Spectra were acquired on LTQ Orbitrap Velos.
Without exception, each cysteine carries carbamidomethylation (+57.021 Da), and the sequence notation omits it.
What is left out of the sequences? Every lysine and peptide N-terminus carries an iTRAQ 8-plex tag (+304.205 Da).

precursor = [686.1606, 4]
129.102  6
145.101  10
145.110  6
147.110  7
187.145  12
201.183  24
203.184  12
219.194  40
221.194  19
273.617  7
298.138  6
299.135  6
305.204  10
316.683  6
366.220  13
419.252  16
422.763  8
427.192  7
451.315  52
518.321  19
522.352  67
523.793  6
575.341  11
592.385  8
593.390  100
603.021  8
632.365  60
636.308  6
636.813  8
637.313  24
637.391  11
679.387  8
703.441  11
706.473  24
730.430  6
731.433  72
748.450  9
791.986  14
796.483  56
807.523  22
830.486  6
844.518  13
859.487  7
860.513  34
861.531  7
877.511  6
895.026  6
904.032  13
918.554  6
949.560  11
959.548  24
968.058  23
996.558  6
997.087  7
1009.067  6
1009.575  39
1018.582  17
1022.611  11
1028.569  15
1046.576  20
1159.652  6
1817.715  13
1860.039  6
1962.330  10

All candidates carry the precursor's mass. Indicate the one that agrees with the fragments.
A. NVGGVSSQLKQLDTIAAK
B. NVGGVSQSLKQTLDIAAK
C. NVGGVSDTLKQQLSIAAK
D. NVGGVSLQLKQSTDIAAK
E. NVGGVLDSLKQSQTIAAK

Answer: E

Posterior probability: 99%
Fragment annotation: 419.252 is b1 | 451.315 is y1 | 518.321 is b2 | 522.352 is y2 | 575.341 is b3 | 593.390 is y3 | 632.365 is b4 | 703.441 is a5 | 706.473 is y4 | 731.433 is b5 | 748.450 is internal DSLK | 791.986 is y9^2 | 796.483 is b10^2 | 807.523 is y5 | 844.518 is b6 | 860.513 is b11^2 | 895.026 is b12-H2O^2 | 904.032 is b12^2 | 918.554 is y6-NH3 | 949.560 is y12^2 | 959.548 is b7 | 968.058 is b13^2 | 997.087 is y13-H2O^2 | 1009.575 is b14-H2O^2 | 1018.582 is b14^2 | 1022.611 is y7 | 1028.569 is b8-H2O | 1046.576 is b8 | 1159.652 is b9